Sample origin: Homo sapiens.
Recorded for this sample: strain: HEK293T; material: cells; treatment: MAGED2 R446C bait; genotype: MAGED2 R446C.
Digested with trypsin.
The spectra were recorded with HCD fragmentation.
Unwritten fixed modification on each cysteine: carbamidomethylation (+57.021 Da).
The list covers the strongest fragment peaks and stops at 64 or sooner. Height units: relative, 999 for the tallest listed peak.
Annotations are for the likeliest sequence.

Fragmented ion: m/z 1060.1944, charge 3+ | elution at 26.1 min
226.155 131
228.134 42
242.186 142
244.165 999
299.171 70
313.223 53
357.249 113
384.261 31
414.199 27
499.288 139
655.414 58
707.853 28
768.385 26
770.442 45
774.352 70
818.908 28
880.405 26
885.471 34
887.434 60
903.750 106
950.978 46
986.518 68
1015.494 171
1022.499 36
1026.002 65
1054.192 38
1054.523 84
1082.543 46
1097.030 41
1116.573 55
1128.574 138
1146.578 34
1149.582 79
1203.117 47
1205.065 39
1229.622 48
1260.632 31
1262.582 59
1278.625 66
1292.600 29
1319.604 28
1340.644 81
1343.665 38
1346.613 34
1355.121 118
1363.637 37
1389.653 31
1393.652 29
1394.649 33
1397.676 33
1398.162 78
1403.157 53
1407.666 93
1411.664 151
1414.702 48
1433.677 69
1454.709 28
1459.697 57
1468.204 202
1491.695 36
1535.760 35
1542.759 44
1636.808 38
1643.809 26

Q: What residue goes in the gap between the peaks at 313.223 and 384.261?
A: For a gap of 71.038, the match is alanine (A), with residue mass 71.037.

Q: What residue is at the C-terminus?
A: K = lysine.

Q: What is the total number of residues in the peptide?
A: Peptide length = 28 residues.

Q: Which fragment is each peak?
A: 244.165 is y2, 357.249 is y3, 655.414 is y6, 770.442 is y7, 885.471 is y8, 986.518 is y9, 1149.582 is y10, 1278.625 is y11, 1407.666 is y12, 1535.760 is y13, 768.385 is y13 2+, 1636.808 is y14, 818.908 is y14 2+, 1026.002 is y18 2+, 1082.543 is y19 2+, 1146.578 is y20 2+, 1203.117 is y21 2+, 1260.632 is y22 2+, 1340.644 is y23 2+, 1398.162 is y24 2+, 1433.677 is y25 2+, 1022.499 is y27 3+, 242.186 is b2, 313.223 is b3, 384.261 is b4, 499.288 is b5, 774.352 is b7, 887.434 is b8, 1015.494 is b9, 1128.574 is b10, 1229.622 is b11, 1343.665 is b12, 1414.702 is b13, 707.853 is b13 2+, 1542.759 is b14, 1643.809 is b15, 950.978 is b17 2+, 1097.030 is b19 2+, 1205.065 is b21 2+, 1262.582 is b22 2+, 1319.604 is b23 2+, 1355.121 is b24 2+, 1411.664 is b25 2+, 1468.204 is b26 2+, 226.155 is y2-H2O, 1389.653 is y12-H2O, 1397.676 is b13-NH3, 1346.613 is b24-NH3 2+, 1403.157 is b25-NH3 2+, 1459.697 is b26-NH3 2+, 1054.192 is prec-H2O 3+, 1054.523 is prec-NH3 3+, 299.171 is int NAL, 414.199 is int DNAL

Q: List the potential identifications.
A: LKAADCDLQITNAQTKEEYTDDNALIPK
Estimated probability: 0.99